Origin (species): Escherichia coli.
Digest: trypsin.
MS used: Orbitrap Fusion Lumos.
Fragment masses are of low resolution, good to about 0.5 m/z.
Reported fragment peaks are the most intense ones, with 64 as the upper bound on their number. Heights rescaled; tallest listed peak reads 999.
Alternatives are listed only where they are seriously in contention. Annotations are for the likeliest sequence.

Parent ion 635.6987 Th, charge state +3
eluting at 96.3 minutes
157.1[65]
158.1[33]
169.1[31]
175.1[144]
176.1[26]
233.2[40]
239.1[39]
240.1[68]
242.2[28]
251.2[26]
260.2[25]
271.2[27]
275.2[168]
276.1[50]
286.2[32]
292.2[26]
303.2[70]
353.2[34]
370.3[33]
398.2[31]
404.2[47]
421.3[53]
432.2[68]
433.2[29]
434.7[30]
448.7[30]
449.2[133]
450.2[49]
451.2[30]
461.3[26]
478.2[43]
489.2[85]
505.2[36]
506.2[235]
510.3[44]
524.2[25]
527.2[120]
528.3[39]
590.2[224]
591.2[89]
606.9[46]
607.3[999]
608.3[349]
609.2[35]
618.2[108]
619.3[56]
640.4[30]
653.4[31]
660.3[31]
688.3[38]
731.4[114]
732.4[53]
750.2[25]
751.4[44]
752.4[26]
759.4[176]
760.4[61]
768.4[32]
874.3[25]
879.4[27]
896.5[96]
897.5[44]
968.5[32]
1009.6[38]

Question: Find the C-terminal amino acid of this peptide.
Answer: Arginine, symbol R.

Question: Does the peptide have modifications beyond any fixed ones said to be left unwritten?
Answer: No modifications to list.

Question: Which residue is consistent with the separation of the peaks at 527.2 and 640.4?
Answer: The observed gap, 113.2, agrees with the residue mass of leucine or isoleucine (L/I), 113.1.

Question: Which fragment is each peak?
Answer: 175.1 y1 +R | 527.2 y5 | 640.4 y6 +I | 768.4 y7 +Q | 688.3 b6 | 759.4 b7 +A | 157.1 y1-H2O | 751.4 y7-NH3 | 239.1 b2-NH3 | 731.4 a7 | 449.2 y8++ or b8++ | 896.5 y8 or b8 | 528.3 y5 13C | 752.4 y7-NH3 13C | 760.4 b7 13C

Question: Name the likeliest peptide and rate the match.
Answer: VRTPSFAHLQQIPAAIR 0.99

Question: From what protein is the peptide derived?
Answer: NADH-quinone oxidoreductase subunit C/D (nuoC, P33599), residues 557 to 573.

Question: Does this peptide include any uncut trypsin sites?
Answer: 1, located after R2.

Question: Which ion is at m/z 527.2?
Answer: For m/z 527.2, the assignment is y5: the last 5 residues (PAAIR), charge 1+.